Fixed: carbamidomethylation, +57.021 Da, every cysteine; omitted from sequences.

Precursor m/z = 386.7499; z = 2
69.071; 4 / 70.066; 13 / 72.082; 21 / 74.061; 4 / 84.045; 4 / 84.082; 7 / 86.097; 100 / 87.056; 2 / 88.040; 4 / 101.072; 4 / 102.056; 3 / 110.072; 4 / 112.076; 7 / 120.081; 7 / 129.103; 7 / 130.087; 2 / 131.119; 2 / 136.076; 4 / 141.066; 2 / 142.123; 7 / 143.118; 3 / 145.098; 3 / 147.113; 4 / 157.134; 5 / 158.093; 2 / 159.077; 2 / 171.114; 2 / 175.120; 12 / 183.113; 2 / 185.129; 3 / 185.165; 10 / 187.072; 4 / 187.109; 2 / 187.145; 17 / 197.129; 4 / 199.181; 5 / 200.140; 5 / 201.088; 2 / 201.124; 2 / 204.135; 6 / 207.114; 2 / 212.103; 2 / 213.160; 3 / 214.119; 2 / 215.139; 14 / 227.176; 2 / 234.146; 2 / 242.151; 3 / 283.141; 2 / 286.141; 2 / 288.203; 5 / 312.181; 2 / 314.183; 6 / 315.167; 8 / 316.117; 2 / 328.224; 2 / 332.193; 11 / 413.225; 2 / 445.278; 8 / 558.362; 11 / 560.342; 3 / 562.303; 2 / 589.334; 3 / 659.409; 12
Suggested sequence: ITLIQGK [0.99]
PTMs: none
Monoisotopic mass: 771.4854 Da
Explained intensity: 59%
Bonds covered: 6 of 6
Source protein: type I protein arginine methyltransferase (SMACR_05186, A0A8S8ZTW4)
Location: 74-80
Protein's organism: Sordaria macrospora
Observed mass: 771.485 Da
Order not fixed by the main ion series: none
Fragment assignments: imm(T) = 74.061 | imm(Q-NH3) = 84.045 | imm(K-NH3) = 84.082 | imm(L/I) = 86.097 | imm(Q) = 101.072 | y1-H2O = 129.103 | y1-NH3 = 130.087 | y1 = 147.113 | y2-NH3 = 187.109 | a2 = 187.145 | b2-H2O = 197.129 | internal LI-CO = 199.181 | y2 = 204.135 | b2 = 215.139 | internal LI = 227.176 | internal IQ = 242.151 | y3-H2O = 314.183 | y3-NH3 = 315.167 | b3 = 328.224 | y3 = 332.193 | y4 = 445.278 | y5 = 558.362 | y6 = 659.409

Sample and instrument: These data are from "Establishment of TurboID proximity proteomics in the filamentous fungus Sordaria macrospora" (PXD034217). The sample was sourced from Sordaria macrospora. Conditions of this sample: material: mycelium; medium: Sordaria Westergaard's medium with 50 nM biotin and 40 mg/L arginine; time: 4 days growth; treatment: biotin boost 10 µM, 30 min; extract: biotin affinity purification (Strep-Tactin). Digested with trypsin. Mass spectrometer: Q Exactive HF. Fragments with a clear isotope pattern were recalculated as singly charged ions.